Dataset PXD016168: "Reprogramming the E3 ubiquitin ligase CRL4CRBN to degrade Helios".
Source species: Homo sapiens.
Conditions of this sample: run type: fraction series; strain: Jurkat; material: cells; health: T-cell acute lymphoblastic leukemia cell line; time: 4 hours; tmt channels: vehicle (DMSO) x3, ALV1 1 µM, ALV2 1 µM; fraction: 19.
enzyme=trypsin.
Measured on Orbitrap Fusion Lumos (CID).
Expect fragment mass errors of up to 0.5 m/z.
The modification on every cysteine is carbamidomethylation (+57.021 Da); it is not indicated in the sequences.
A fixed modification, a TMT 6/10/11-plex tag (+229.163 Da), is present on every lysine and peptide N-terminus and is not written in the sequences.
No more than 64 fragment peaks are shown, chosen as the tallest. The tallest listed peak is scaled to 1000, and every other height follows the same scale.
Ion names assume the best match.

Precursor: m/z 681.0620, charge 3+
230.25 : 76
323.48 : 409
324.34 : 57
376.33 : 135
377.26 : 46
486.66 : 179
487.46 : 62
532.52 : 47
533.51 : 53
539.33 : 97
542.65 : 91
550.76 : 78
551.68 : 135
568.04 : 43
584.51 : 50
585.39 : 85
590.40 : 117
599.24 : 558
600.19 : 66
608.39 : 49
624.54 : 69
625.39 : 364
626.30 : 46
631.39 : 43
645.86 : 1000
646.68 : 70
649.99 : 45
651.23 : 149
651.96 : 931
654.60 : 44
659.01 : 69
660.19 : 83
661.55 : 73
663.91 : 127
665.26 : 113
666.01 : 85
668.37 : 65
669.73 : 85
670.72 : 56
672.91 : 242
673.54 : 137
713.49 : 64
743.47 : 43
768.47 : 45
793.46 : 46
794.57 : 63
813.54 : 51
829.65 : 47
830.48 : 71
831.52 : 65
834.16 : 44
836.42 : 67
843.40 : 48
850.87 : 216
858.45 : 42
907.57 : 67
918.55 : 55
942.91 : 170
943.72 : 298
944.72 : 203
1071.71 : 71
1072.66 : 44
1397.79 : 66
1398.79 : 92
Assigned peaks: 376.33 = y1+, 532.52 = y2+, 645.86 = y3+, 323.48 = y3++, 550.76 = y7++, 665.26 = y9++, 793.46 = y11++, 713.49 = b4+, 743.47 = y4-NH3+, 794.57 = b5-H2O+, 486.66 = y6++ or y10+++, 377.26 = y1+ 13C, 646.68 = y3+ 13C
Candidates, best first: {"IIQEVEENPDLRK": "high, 99%"}
Formula: C84[13C]8H155N21[15N]2O28
Precursor error: +1.0 ppm
Cleavages seen: 6 of 12
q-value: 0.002
Order not fixed by the main ion series: I1-I2, Q3-E4, V5-E6, E7-D10